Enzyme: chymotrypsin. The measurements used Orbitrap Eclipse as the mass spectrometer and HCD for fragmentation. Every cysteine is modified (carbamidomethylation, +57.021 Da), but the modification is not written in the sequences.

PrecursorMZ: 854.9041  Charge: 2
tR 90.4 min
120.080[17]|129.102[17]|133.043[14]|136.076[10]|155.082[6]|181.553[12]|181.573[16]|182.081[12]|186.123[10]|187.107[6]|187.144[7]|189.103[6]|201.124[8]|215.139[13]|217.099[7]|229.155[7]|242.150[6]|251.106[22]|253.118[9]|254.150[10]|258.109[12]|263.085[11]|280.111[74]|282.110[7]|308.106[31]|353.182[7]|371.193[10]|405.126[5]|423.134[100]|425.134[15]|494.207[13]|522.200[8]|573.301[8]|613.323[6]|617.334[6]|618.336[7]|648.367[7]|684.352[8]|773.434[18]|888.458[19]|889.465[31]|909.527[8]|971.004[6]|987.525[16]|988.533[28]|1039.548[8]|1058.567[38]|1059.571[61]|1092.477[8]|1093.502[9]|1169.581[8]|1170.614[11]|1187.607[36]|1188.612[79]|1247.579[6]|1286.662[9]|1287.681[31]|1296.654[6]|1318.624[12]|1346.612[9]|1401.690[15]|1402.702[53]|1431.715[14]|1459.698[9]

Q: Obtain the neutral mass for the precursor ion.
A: 1707.794 Da. Working: subtract the proton mass 1.00728 from the m/z, then multiply by 2.

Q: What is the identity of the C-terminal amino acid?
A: Methionine [M].

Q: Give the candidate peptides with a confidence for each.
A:
#1 CFDVEAVDRPGVITM (secure)

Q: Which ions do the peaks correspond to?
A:
120.080  immonium F
133.043  a1
155.082  PG internal
187.144  IT-CO internal
215.139  IT internal
251.106  y2
254.150  PGV internal
280.111  a2
308.106  b2
405.126  b3-H2O
423.134  b3
494.207  a4
522.200  b4
617.334  y6
773.434  y7
888.458  y8
987.525  y9
1058.567  y10
1092.477  b9
1169.581  y11-H2O
1187.607  y11
1286.662  y12
1401.690  y13

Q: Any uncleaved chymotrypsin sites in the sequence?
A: Missed sites: 1, after F2.